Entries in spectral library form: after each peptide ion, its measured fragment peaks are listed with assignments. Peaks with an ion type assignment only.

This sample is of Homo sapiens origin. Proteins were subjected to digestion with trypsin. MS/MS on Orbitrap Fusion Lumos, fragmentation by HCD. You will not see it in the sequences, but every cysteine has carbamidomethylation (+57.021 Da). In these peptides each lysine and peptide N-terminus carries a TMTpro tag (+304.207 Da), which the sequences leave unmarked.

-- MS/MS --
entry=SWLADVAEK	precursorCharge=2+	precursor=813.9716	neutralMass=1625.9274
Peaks
305.214,21 [whole tag]
364.251,5 [a1]
392.247,45 [b1]
451.320,50 [y1]
486.235,2 [internal WLAD]
550.331,12 [a2]
560.315,7 [b2-H2O]
562.353,5 [y2-H2O]
578.326,37 [b2]
580.363,28 [y2]
651.400,53 [y3]
663.416,11 [a3]
691.410,52 [b3]
750.469,53 [y4]
762.448,29 [b4]
804.967,15 [prec-H2O++]
847.484,2 [y5-H2O]
859.465,2 [b5-H2O]
865.496,34 [y5]
877.474,100 [b5]
936.533,49 [y6]
948.548,7 [a6]
976.543,47 [b6]
1047.580,33 [b7]
1049.617,23 [y7]
1148.627,4 [a8]
1176.623,33 [b8]
1235.697,18 [y8]
Confidence in the match: secure

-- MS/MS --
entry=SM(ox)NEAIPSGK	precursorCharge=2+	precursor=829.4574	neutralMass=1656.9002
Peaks
305.214,4 [whole tag]
392.247,7 [b1]
508.341,9 [y2]
539.283,2 [b2]
595.375,5 [y3]
653.321,3 [b3]
692.426,100 [y4]
718.368,8 [b4-CH4SO]
782.367,7 [b4]
789.406,23 [b5-CH4SO]
797.458,76 [prec-CH4SO++]
805.509,9 [y5]
820.946,3 [prec-NH3++]
853.404,23 [b5]
876.549,6 [y6]
902.490,39 [b6-CH4SO]
938.492,6 [a6]
966.489,30 [b6]
1005.585,3 [y7]
1143.592,2 [b9-CH4SO]
Confidence in the match: secure

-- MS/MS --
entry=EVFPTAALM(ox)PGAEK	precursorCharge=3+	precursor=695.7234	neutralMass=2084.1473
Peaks
120.081,3 [F immonium]
155.081,6 [internal PG]
181.097,11 [internal PT-H2O]
199.107,2 [internal PT]
226.118,7 [internal PGA]
245.095,3 [internal M(ox)P]
252.134,8 [internal PTA-H2O]
270.145,2 [internal PTA]
305.214,4 [whole tag]
341.182,5 [internal PTAA]
355.161,3 [internal PGAE]
403.241,39 [y5++]
434.257,9 [b1]
444.759,4 [y6-CH4SO++]
451.320,24 [y1]
476.758,2 [y6++]
533.326,19 [b2]
562.352,3 [y2-H2O]
580.363,17 [y2]
651.400,14 [y3]
662.379,2 [b3-H2O]
674.391,11 [prec-CH4SO+++]
680.394,70 [b3]
708.421,23 [y4]
787.463,3 [y5-H2O]
805.474,100 [y5]
860.484,11 [b5-H2O]
878.494,8 [b5]
888.510,5 [y6-CH4SO]
921.536,4 [a6]
931.520,4 [b6-H2O]
949.531,14 [b6]
952.508,4 [y6]
1020.568,38 [b7]
1133.652,12 [b8]
1216.690,4 [b9-CH4SO]
1280.689,4 [b9]
Confidence in the match: secure

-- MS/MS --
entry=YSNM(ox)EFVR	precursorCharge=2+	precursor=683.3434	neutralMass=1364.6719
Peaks
120.081,3 [F immonium]
175.119,7 [y1]
257.161,2 [y2-NH3]
305.215,2 [whole tag]
404.229,1 [y3-NH3]
421.256,4 [y3]
440.283,2 [a1]
468.278,4 [b1]
550.297,2 [y4]
641.358,3 [a3]
651.344,100 [b3-H2O]
669.353,3 [b3]
752.390,1 [b4-CH4SO]
834.410,3 [y7-CH4SO]
881.432,6 [b5-CH4SO]
945.431,3 [b5]
1028.500,4 [b6-CH4SO]
1092.498,2 [b6]
Confidence in the match: secure